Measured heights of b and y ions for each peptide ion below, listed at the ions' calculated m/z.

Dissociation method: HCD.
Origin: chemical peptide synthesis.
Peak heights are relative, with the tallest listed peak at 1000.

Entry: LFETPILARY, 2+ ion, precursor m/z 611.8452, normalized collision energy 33
261.16 [340] "b2"
338.18 [20] "y2"
366.72 [120] "y6^2"
390.20 [90] "b3"
409.22 [70] "y3"
417.25 [30] "y7^2"
491.25 [50] "b4"
522.30 [120] "y4"
635.39 [60] "y5"
732.44 [1000] "y6"
833.49 [360] "y7"
962.53 [620] "y8"
1109.60 [100] "y9"

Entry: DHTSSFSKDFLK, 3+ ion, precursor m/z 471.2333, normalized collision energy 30
147.11 [470] "y1"
253.09 [1000] "b2"
260.20 [96] "y2"
325.70 [72] "y5^2"
354.14 [169] "b3"
369.21 [133] "y6^2"
407.27 [169] "y3"
441.17 [60] "b4"
442.75 [36] "y7^2"
445.70 [48] "b8^2"
486.26 [133] "y8^2"
503.22 [253] "b9^2"
522.29 [301] "y4"
528.20 [193] "b5"
529.78 [157] "y9^2"
576.75 [157] "b10^2"
580.30 [446] "y10^2"
633.29 [72] "b11^2"
650.39 [169] "y5"
675.27 [84] "b6"
737.42 [337] "y6"
762.31 [60] "b7"
884.49 [84] "y7"
890.40 [36] "b8"
971.52 [72] "y8"
1005.43 [24] "b9"
1152.50 [36] "b10"

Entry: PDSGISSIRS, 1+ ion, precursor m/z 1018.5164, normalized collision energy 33
213.09 [40] "b2"
262.15 [40] "y2"
300.12 [50] "b3"
357.14 [90] "b4"
375.24 [30] "y3"
462.27 [20] "y4"
470.22 [60] "b5"
549.30 [30] "y5"
557.26 [50] "b6"
644.29 [40] "b7"
719.40 [160] "y7"
757.37 [30] "b8"
806.44 [1000] "y8"
913.47 [120] "b9"
921.46 [20] "y9"